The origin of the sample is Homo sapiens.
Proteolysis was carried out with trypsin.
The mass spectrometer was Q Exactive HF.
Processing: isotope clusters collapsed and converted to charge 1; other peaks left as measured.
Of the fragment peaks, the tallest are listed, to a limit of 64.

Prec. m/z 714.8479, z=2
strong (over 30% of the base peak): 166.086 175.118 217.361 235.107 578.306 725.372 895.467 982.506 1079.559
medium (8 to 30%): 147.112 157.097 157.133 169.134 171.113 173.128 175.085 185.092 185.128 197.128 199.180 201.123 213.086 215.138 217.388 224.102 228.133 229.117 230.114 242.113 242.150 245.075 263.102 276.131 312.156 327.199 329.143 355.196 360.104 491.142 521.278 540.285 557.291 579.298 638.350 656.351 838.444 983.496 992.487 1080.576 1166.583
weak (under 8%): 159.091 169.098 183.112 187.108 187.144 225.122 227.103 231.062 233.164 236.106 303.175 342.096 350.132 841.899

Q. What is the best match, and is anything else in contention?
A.
* DFSPSGIFGAFQR - 0.99

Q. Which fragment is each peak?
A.
725.37,y6
235.11,a2
982.51,y9
895.47,y8
1079.56,y10
175.12,y1
578.31,y5
263.10,b2
185.09,int. SP
242.11,int. PSG
1166.58,y11
157.10,int. SP-CO
838.44,y7
540.29,y10 2+
171.11,int. GI
224.10,int. PSG-H2O
521.28,y4
355.20,int. PSGI
329.14,int. SPSG
276.13,int. FQ
350.13,b3
303.18,y2

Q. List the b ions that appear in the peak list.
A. b2 and b3.

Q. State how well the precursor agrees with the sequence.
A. The theoretical m/z is 714.8490, which gives an error of -1.5 ppm.

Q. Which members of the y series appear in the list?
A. y1, y2, y4, y5, y6, y7, y8, y9, y10 and y11.